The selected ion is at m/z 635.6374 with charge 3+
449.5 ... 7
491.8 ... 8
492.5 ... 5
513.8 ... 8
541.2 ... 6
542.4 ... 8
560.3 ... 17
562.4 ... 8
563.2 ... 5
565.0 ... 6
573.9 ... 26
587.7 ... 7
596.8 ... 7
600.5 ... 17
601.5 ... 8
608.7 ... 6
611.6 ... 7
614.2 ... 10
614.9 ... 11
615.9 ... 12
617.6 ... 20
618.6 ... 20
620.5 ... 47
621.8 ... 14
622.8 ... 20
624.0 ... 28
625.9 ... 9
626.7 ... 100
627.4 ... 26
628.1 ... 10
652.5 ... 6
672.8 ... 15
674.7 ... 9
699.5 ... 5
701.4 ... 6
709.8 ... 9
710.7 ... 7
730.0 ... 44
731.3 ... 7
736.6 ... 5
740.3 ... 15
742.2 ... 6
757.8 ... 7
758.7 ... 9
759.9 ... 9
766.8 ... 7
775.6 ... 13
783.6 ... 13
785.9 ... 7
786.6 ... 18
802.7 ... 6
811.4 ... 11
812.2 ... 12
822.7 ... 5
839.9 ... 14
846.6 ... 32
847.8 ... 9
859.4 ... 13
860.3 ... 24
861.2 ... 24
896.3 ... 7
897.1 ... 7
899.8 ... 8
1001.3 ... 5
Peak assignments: nothing assigned
Matches: none found

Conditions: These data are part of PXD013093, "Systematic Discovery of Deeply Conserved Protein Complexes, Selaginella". The analysed material came from Selaginella moellendorffii. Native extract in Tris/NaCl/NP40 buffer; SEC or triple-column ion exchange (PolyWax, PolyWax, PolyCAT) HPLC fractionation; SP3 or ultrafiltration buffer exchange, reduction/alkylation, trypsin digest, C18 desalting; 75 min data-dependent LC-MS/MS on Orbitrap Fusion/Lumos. Proteolytic enzyme: trypsin. Instrument for these spectra: Orbitrap Fusion Lumos. Fragments were measured at unit resolution, so match them within 0.5 m/z.